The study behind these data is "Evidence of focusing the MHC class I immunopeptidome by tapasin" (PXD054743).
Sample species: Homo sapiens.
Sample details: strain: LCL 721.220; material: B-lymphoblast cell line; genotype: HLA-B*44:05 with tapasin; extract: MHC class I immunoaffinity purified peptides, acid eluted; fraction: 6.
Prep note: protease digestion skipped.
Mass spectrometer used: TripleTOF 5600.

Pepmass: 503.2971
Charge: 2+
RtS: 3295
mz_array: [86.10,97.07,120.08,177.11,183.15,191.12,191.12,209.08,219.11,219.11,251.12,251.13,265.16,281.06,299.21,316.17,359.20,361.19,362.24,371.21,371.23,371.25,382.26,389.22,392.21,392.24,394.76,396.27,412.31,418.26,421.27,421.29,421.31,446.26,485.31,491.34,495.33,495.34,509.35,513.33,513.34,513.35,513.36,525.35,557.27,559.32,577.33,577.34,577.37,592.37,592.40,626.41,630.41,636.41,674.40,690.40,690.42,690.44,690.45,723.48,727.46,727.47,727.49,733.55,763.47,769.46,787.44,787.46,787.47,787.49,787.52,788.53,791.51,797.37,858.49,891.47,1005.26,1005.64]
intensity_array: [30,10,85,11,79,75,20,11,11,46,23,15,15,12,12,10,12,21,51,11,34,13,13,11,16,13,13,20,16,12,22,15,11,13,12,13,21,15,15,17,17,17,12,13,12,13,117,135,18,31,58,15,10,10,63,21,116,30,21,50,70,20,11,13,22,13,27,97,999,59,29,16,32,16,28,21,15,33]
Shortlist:
1) FAPLGKLM[+15.9949]L, 98%
Modified residues: oxidation on M8
Elemental formula: C48H80N10O11S
Calculated monoisotopic mass: 1004.5729 Da
Intensity explained: 51%
Organism: Homo sapiens
Precursor neutral mass: 1004.580 Da
Order not shown by the fragments: F1-A2, G5-K6, M8-L9
Fragment annotation: 392.21 = y(3), 577.33 = y(5), 690.42 = y(6), 787.47 = y(7), 219.11 = b(2), 316.17 = b(3), 727.46 = b(7), 513.34 = y(5)-CH4SO, 723.48 = y(7)-CH4SO, 191.12 = a(2), 86.10 = immonium L/I, 120.08 = immonium F